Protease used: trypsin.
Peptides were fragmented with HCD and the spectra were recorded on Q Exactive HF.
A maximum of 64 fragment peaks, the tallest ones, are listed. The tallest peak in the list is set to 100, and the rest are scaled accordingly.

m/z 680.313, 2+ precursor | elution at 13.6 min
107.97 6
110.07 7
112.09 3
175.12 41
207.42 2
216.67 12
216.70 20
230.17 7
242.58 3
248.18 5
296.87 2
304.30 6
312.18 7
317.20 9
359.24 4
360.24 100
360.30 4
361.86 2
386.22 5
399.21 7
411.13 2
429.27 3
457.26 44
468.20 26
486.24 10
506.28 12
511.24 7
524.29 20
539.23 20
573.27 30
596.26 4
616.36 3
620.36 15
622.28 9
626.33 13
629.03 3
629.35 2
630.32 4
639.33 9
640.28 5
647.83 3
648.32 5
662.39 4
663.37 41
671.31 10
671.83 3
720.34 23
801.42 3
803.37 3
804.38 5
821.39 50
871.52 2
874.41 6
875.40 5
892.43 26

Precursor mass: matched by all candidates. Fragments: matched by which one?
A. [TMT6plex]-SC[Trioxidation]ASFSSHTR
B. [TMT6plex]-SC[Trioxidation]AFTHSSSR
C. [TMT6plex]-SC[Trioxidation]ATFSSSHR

(C)
Matched b and y fragment ions: 6 for A, 7 for B and 12 for C.

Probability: 0.90
Marked peaks: 175.12 [y1]; 312.18 [y2]; 399.21 [y3]; 486.24 [y4]; 573.27 [y5]; 720.34 [y6]; 821.39 [y7]; 892.43 [y8]; 317.20 [b1]; 468.20 [b2]; 539.23 [b3]; 640.28 [b4]; 803.37 [y7-H2O]; 874.41 [y8-H2O]; 875.40 [y8-NH3]; 622.28 [b4-H2O]; 511.24 [a3]; 671.31 [p-H2O++]; 110.07 [H immonium]; 112.09 [R-NH3 immonium]; 230.17 [whole tag]